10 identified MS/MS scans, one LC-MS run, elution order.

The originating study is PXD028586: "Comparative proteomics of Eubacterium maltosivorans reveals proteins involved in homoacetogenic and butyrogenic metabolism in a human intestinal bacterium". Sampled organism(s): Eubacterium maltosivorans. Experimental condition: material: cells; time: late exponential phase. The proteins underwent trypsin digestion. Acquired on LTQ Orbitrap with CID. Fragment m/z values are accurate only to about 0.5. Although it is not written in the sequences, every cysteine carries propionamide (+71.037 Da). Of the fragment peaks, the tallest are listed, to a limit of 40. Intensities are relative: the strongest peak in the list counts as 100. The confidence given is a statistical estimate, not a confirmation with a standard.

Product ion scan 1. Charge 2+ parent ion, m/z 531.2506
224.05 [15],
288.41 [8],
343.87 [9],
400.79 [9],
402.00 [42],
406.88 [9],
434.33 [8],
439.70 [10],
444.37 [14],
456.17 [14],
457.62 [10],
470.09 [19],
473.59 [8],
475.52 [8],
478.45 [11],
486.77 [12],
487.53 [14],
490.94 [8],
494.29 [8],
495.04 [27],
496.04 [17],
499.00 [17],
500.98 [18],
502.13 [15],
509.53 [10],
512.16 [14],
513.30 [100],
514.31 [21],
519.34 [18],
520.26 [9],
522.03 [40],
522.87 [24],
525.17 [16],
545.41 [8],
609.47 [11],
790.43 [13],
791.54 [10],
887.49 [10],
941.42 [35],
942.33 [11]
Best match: CPGDAITGEK
Confidence: very likely, 90%
PTMs: only the fixed ones | Mass error: +0.7 ppm | Observed mass: 1060.487 Da
Fragment matches: 434.33 = y4, 444.37 = y9++ or b4, 522.03 = precursor-H2O++, 790.43 = y8, 887.49 = y9

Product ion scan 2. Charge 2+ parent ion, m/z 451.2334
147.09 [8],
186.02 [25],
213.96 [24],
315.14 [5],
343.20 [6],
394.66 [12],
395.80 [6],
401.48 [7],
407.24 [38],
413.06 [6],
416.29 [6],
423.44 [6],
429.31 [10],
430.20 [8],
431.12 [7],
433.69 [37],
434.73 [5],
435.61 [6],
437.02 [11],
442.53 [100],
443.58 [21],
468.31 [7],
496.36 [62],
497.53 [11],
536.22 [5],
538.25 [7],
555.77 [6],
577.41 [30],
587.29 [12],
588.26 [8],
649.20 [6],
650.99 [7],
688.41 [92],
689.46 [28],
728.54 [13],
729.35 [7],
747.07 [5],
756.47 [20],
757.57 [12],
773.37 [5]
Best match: NVTPDDIK
Confidence: very likely, 90%
PTMs: none | Mass error: -3.3 ppm | Observed mass: 900.452 Da
Fragment matches: 147.09 = y1, 186.02 = a2, 213.96 = b2, 315.14 = b3, 394.66 = y7++, 442.53 = precursor-H2O++, 587.29 = y5, 688.41 = y6, 689.46 = y6 isotope

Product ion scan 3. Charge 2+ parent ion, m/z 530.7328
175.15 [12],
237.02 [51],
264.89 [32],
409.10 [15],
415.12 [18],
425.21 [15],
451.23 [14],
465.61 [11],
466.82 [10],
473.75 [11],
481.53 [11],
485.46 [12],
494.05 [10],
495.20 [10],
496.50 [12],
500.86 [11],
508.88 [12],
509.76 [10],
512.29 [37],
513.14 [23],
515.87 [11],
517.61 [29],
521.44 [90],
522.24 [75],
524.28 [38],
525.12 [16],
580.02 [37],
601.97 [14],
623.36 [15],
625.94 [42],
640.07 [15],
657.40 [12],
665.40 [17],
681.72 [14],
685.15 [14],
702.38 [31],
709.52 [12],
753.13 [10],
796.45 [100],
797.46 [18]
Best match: TYSEEFER
Confidence: near certain, 98%
PTMs: none | Mass error: +0.1 ppm | Observed mass: 1059.451 Da
Fragment matches: 175.15 = y1, 237.02 = a2, 264.89 = b2, 451.23 = y3, 521.44 = precursor-H2O++, 580.02 = y4, 709.52 = y5, 796.45 = y6, 797.46 = y6 isotope

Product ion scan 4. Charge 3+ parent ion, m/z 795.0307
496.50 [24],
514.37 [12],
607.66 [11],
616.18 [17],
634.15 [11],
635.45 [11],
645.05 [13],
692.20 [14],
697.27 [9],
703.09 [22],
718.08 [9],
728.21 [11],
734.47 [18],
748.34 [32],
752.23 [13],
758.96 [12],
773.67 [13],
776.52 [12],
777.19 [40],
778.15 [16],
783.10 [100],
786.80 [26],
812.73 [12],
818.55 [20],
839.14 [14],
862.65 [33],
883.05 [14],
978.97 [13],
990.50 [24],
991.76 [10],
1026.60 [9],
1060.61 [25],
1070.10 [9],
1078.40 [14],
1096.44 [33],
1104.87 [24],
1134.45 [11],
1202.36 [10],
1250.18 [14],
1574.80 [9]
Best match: QSSASGTGATAAASTGSQNPEFEAR
Confidence: very likely, 90%
PTMs: none | Mass error: +0.8 ppm | Observed mass: 2382.070 Da
Fragment matches: 645.05 = b16-H2O++, 697.27 = y13++ or b17++, 748.34 = y6, 818.55 = b19++, 862.65 = y7, 883.05 = y18++, 990.50 = y8 or b12, 1060.61 = b23-H2O++ or y9-NH3, 1096.44 = b24-H2O++, 1104.87 = b24++, 1134.45 = y10

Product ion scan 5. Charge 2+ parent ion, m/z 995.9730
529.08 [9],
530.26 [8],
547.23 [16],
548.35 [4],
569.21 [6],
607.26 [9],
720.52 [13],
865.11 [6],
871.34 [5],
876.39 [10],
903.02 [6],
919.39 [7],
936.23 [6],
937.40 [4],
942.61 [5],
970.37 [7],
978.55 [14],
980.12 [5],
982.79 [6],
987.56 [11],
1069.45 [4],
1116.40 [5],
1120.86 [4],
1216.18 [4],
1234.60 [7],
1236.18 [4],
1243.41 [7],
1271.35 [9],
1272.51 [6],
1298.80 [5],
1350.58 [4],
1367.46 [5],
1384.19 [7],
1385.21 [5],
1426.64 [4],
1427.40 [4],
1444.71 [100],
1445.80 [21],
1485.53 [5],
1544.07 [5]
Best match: ADFNVPLNEDGVITDDTR
Confidence: near certain, 99%
PTMs: none | Mass error: +1.7 ppm | Observed mass: 1989.931 Da
Fragment matches: 529.08 = b5-H2O, 547.23 = b5, 548.35 = b5 isotope, 607.26 = y5, 720.52 = y6, 871.34 = b8, 876.39 = y8, 903.02 = y16++, 1234.60 = y11, 1271.35 = b12, 1272.51 = b12 isotope, 1426.64 = y13-H2O, 1444.71 = y13, 1445.80 = y13 isotope, 1485.53 = b14

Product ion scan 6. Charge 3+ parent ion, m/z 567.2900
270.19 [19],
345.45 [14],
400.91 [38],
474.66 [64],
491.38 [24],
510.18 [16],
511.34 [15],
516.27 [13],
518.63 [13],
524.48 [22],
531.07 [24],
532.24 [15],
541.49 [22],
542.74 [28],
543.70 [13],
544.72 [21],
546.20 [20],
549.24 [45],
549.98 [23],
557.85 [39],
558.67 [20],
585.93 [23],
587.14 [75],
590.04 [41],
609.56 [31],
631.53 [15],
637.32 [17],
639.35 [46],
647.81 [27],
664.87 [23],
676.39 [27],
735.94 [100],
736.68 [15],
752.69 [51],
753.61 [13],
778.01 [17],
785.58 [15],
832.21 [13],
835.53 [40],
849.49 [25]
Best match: DNGKYQEILDTYIK
Confidence: very likely, 90%
PTMs: none | Mass error: +1.0 ppm | Observed mass: 1698.848 Da
Fragment matches: 270.19 = b3-NH3, 474.66 = b8++, 491.38 = y12+++, 524.48 = y4, 639.35 = y5 or b11++, 735.94 = y12++, 752.69 = y6, 753.61 = y6 isotope, 835.53 = b7

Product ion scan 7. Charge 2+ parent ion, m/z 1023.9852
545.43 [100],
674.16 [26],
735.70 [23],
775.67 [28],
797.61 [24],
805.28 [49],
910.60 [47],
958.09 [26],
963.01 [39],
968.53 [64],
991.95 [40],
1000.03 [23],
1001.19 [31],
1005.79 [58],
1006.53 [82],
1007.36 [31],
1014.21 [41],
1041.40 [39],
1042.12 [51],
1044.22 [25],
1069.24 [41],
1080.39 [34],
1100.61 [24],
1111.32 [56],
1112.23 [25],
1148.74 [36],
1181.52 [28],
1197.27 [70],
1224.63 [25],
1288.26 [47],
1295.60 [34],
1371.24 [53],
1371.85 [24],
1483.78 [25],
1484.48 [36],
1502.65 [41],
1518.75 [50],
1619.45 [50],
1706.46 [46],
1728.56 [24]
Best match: LNLSTFCQTYMEPEATK
Confidence: near certain, 99%
PTMs: only the fixed ones | Mass error: +5.9 ppm | Observed mass: 2045.956 Da
Fragment matches: 545.43 = y5, 674.16 = y6, 805.28 = y7, 910.60 = y15++, 968.53 = y8, 1069.24 = y9, 1197.27 = y10, 1371.24 = y11, 1484.48 = b12-H2O, 1502.65 = b12, 1518.75 = y12, 1619.45 = y13, 1706.46 = y14, 1728.56 = b14

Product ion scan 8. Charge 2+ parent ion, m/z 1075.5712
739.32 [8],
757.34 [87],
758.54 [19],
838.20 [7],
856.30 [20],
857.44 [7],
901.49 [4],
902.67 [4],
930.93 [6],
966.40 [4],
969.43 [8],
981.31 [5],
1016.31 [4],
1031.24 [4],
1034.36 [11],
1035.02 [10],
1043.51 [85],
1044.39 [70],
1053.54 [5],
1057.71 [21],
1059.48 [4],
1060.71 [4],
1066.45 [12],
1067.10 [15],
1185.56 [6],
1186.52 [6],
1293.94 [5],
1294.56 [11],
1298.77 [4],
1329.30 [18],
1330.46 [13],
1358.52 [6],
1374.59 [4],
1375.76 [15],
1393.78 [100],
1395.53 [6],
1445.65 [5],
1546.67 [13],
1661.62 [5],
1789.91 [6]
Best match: STTGEKTM(ox)LDTLVPAVETLK
Confidence: near certain, 99%
PTMs: oxidation on M8 | Mass error: +4.2 ppm | Observed mass: 2149.128 Da
Fragment matches: 739.32 = y7-H2O, 757.34 = y7, 856.30 = y8, 857.44 = y8 isotope, 930.93 = y17++, 969.43 = y9, 1053.54 = y10-NH3, 1066.45 = precursor-H2O++, 1185.56 = y11, 1186.52 = y11 isotope, 1294.56 = b12, 1298.77 = y12, 1375.76 = b13-H2O, 1393.78 = b13, 1445.65 = y13, 1546.67 = y14, 1789.91 = b17

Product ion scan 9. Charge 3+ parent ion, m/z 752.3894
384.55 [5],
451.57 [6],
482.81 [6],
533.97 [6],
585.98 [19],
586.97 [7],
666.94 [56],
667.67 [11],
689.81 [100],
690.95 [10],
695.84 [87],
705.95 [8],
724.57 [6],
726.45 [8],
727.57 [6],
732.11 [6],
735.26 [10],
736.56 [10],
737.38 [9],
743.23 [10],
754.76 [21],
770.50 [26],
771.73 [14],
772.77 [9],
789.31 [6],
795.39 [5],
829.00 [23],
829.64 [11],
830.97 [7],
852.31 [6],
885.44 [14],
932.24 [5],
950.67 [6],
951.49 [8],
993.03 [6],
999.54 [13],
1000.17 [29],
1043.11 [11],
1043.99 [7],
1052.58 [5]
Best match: GLSPMLPGISHVPFNDFDALK
Confidence: very likely, 90%
PTMs: none | Mass error: +0.3 ppm | Observed mass: 2254.146 Da
Fragment matches: 533.97 = y9++, 666.94 = y18+++, 689.81 = y19-H2O+++, 695.84 = y12++ or y19+++, 735.26 = b8-H2O, 829.00 = y15++, 885.44 = y16++, 999.54 = y18++, 1043.11 = y19++

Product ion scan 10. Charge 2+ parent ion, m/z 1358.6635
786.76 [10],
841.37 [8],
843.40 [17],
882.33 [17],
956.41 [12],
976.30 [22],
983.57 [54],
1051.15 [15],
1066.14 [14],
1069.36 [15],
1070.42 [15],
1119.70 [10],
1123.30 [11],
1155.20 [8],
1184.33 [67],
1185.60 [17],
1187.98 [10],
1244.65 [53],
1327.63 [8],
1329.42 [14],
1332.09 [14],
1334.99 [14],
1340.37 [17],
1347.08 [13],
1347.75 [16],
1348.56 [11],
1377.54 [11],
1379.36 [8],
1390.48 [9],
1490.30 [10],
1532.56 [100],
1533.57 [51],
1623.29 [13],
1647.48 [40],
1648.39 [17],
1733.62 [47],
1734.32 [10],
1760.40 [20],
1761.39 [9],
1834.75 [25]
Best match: LDDELKELLDYPCDTPYFTQVK
Confidence: very likely, 90%
PTMs: only the fixed ones | Mass error: +5.0 ppm | Observed mass: 2715.312 Da
Fragment matches: 843.40 = b7, 882.33 = y7, 956.41 = b8, 983.57 = y8, 1066.14 = y17++, 1069.36 = b9, 1184.33 = b10, 1244.65 = y20++, 1329.42 = b11-H2O, 1347.75 = b11, 1348.56 = b11 isotope, 1532.56 = y12, 1533.57 = y12 isotope, 1647.48 = y13, 1648.39 = y13 isotope, 1733.62 = b14, 1834.75 = b15